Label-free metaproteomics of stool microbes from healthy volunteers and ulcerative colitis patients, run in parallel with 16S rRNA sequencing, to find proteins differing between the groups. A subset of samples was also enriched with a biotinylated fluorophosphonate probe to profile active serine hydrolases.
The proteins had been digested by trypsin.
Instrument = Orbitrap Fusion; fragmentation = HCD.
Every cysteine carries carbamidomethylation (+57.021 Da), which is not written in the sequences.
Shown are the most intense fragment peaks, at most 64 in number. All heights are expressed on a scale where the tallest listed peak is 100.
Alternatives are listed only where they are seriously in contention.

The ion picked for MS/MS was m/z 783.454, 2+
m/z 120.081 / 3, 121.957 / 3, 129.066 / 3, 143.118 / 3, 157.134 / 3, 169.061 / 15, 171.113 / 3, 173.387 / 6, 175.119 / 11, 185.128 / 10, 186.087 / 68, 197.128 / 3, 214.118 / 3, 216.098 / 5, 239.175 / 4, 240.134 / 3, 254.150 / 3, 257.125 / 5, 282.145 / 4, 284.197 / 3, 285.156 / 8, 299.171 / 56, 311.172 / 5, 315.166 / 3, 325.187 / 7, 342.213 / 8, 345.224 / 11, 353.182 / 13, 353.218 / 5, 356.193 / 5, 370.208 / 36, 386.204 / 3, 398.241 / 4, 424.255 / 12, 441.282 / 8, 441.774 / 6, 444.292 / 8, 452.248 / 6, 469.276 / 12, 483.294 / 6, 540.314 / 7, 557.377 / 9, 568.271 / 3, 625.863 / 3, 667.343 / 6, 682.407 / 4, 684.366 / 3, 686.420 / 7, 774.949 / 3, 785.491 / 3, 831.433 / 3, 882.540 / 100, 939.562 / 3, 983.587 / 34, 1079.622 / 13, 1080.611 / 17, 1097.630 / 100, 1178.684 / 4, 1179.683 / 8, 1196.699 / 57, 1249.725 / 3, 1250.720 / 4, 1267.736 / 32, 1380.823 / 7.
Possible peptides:
- GQLAVNTPVEIVGIR (99%)
Modified residues: none
Cleavages seen: 12 of 14
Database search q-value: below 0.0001
Precursor neutral mass: 1564.893 Da
Stretches of unproven order: G1-Q2, G13-I14
Identified fragments:
m/z 120.081 / 3 "?", 121.957 / 3 "?", 129.066 / 3 "?", 143.118 / 3 "AV-CO internal", 157.134 / 3 "LA-CO internal", 169.061 / 15 "b2-NH3", 171.113 / 3 "AV internal", 173.387 / 6 "?", 175.119 / 11 "y1", 185.128 / 10 "LA internal", 186.087 / 68 "b2", 197.128 / 3 "PV internal", 214.118 / 3 "VN internal", 216.098 / 5 "NT internal", 239.175 / 4 "?", 240.134 / 3 "?", 254.150 / 3 "?", 257.125 / 5 "?", 282.145 / 4 "b3-NH3", 284.197 / 3 "LAV internal", 285.156 / 8 "AVN internal", 299.171 / 56 "b3", 311.172 / 5 "?", 315.166 / 3 "VNT internal", 325.187 / 7 "?", 342.213 / 8 "a4", 345.224 / 11 "y3", 353.182 / 13 "b4-NH3", 353.218 / 5 "?", 356.193 / 5 "?", 370.208 / 36 "b4", 386.204 / 3 "AVNT internal", 398.241 / 4 "LAVN internal", 424.255 / 12 "?", 441.282 / 8 "a5", 441.774 / 6 "y8 2+", 444.292 / 8 "y4", 452.248 / 6 "b5-NH3", 469.276 / 12 "b5", 483.294 / 6 "y9-H2O 2+", 540.314 / 7 "y10-H2O 2+", 557.377 / 9 "y5", 568.271 / 3 "?", 625.863 / 3 "y12-NH3 2+", 667.343 / 6 "b7-NH3", 682.407 / 4 "y13-NH3 2+", 684.366 / 3 "b7", 686.420 / 7 "y6", 774.949 / 3 "?", 785.491 / 3 "y7", 831.433 / 3 "?", 882.540 / 100 "y8", 939.562 / 3 "?", 983.587 / 34 "y9", 1079.622 / 13 "y10-H2O", 1080.611 / 17 "y10-NH3", 1097.630 / 100 "y10", 1178.684 / 4 "y11-H2O", 1179.683 / 8 "y11-NH3", 1196.699 / 57 "y11", 1249.725 / 3 "y12-H2O", 1250.720 / 4 "y12-NH3", 1267.736 / 32 "y12", 1380.823 / 7 "y13".